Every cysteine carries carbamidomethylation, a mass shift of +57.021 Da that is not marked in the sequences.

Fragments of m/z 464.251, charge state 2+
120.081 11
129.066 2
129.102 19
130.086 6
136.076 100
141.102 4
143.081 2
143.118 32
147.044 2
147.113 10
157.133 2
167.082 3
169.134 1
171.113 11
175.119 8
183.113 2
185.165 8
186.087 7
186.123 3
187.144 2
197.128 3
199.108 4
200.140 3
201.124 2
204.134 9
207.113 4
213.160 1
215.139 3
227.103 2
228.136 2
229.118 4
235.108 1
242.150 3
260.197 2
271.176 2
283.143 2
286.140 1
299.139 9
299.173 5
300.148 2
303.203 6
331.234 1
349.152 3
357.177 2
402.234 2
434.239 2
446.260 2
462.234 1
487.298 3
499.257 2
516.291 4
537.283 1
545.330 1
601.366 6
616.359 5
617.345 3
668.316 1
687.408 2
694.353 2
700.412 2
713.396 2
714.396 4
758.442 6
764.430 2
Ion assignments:
147.113,y1 +K
204.134,y2 +G
303.203,y3 +V
601.366,y6 +ANI
764.430,y7 +Y
129.102,y1-H2O
130.086,y1-NH3
186.123,y2-H2O
299.139,a2
185.165,int(IV-CO)
186.087,int(AN)
200.140,int(NI-CO)
207.113,int(YA-CO)
213.160,int(IV)
228.136,int(NI)
235.108,int(YA)
299.173,int(ANI)
349.152,int(YAN)
462.234,int(YANI)
136.076,immonium Y
Top candidate: YYANIVGK [99%]
Modifications: none
Calculated monoisotopic mass: 926.4862 Da
Share of listed intensity explained: 57%
Bonds covered: 5 of 7
Precursor neutral mass: 926.487 Da

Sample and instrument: Enzyme used for proteolysis: trypsin. Which instrument and fragmentation? Q Exactive HF and HCD.